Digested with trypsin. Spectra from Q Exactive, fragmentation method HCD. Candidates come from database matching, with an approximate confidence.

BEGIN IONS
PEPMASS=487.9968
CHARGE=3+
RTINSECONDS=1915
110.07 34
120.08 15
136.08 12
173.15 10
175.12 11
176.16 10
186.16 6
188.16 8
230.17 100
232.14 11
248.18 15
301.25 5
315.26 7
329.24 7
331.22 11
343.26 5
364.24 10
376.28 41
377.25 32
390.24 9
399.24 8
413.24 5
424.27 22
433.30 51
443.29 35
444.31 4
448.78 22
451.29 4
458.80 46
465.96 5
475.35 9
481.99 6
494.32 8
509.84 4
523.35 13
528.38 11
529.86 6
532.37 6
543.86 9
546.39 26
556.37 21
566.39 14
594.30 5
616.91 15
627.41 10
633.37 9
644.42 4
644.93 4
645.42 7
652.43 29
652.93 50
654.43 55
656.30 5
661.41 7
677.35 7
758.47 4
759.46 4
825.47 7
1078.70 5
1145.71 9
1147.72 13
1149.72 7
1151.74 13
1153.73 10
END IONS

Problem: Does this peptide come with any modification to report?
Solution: Yes. Modification list: a TMT 6/10/11-plex tag on the N-terminus, a TMT 6/10/11-plex tag on K3 and a TMT 6/10/11-plex tag on K7.

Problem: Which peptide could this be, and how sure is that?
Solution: (+229.16)-TLK(+229.16)DAVK(+229.16)
Probability: 0.99
Not ruled out: none

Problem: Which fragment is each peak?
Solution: 230.17 -> whole tag, 331.22 -> b1+, 376.28 -> y1+, 444.31 -> b2+, 458.80 -> b4++, 475.35 -> y2+, 481.99 -> p-H2O+++, 494.32 -> b5++, 509.84 -> y5++, 528.38 -> y3-H2O+, 543.86 -> b6++, 546.39 -> y3+, 566.39 -> y6++, 661.41 -> y4+

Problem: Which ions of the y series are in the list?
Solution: y1, y2, y3, y4, y5 and y6.

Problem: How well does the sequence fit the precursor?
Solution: A theoretical m/z of 487.9918 puts the error at +10.3 ppm.

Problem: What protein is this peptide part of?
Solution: Cytoskeleton-associated protein 4 (Ckap4, Q8BMK4, Mus musculus), residues 268 to 274.